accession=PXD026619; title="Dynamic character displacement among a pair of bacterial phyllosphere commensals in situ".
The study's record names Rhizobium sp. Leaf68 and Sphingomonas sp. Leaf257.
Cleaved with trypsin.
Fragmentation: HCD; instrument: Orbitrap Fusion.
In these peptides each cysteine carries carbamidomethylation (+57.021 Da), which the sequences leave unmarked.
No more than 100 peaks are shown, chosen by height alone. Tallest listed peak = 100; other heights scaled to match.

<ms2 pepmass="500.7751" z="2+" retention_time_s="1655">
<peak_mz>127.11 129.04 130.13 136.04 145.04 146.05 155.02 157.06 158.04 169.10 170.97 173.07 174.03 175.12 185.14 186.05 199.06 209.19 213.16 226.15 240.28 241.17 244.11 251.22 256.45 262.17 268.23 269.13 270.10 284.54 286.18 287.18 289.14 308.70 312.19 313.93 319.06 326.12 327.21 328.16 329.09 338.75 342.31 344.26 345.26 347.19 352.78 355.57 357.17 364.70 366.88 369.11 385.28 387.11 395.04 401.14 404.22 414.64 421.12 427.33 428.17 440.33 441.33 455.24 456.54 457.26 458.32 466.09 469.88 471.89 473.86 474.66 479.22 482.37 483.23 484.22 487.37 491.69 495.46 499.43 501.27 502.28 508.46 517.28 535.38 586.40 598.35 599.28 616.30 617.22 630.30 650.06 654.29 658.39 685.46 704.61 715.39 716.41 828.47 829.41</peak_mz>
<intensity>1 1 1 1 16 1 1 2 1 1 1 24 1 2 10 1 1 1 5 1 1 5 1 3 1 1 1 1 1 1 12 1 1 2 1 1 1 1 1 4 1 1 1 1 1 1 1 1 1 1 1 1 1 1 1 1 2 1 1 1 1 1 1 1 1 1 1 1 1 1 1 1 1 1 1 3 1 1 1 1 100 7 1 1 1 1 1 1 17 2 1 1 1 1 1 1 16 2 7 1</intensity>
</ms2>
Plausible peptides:
1. TAIVDPGATR	99%
Calculated mass: 999.5349 Da; Precursor mass error: +0.7 ppm; Bond coverage: 5 of 9; Observed mass: 999.536 Da
Peak identities:
y1+ 175.12
y4+ 404.22
y6+ 616.30
y7+ 715.39
y8+ 828.47
b3+ 286.18
y6-NH3+ 599.28
b3+ 13C 287.18